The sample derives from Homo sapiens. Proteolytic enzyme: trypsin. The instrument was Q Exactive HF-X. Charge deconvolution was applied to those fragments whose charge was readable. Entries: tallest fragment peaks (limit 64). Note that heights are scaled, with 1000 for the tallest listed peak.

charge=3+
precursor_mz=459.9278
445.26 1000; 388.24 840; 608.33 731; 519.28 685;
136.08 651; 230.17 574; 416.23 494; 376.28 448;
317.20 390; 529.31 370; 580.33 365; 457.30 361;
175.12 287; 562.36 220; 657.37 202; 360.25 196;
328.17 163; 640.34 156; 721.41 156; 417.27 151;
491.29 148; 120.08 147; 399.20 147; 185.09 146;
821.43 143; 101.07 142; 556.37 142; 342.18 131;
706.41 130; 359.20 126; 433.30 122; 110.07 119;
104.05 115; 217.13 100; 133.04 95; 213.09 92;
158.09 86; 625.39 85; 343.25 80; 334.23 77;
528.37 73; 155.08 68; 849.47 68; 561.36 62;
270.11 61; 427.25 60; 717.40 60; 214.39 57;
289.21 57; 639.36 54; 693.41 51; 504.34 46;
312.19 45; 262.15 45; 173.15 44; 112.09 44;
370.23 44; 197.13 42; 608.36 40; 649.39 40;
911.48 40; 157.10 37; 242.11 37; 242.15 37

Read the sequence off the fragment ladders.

The precursor m/z of 459.9278 at charge 3+ translates to a neutral mass of 1376.762 Da.

In the y series, reading runs from the C-terminus and begins at water plus a proton (19.018):
y1 175.12: +156.10 = R
y2 262.15: +87.03 = S
y3 359.20: +97.05 = P
y4 416.23: +57.03 = G
y5 529.31: +113.08 = L/I
y6 657.37: +128.06 = Q
Remainder from the last y ion to MH+: 720.40 = a gap, not read here

b ladder, read from the N-terminal end, beginning with a proton (1.007):
b1 317.20: +316.19 = S with the terminal +229.16
b2 445.26: +128.06 = Q
b3 608.33: +163.07 = Y
b4 721.41: +113.08 = L/I
b5 849.47: +128.06 = Q

Matched peptide: (+229.16)-SQYLQLGPSR. Calculated mass: 1376.762 Da. Telling L from I takes more than these masses.

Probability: 99%
Ions assigned:
- y(1), 175.12
- y(2), 262.15
- y(3), 359.20
- y(4), 416.23
- y(5), 529.31
- y(6), 657.37
- b(1), 317.20
- b(2), 445.26
- b(3), 608.33
- b(4), 721.41
- b(5), 849.47
- y(1)-17, 158.09
- y(3)-17, 342.18
- y(4)-17, 399.20
- y(6)-18, 639.36
- y(6)-17, 640.34
- b(2)-18, 427.25
- a(1), 289.21
- a(2), 417.27
- a(3), 580.33
- a(4), 693.41
- internal GP, 155.08
- internal PS-28, 157.10
- internal PS, 185.09
- internal GPS, 242.11
- internal LQ, 242.15
- imm Q, 101.07
- imm R-17, 112.09
- imm Y, 136.08
- whole tag, 230.17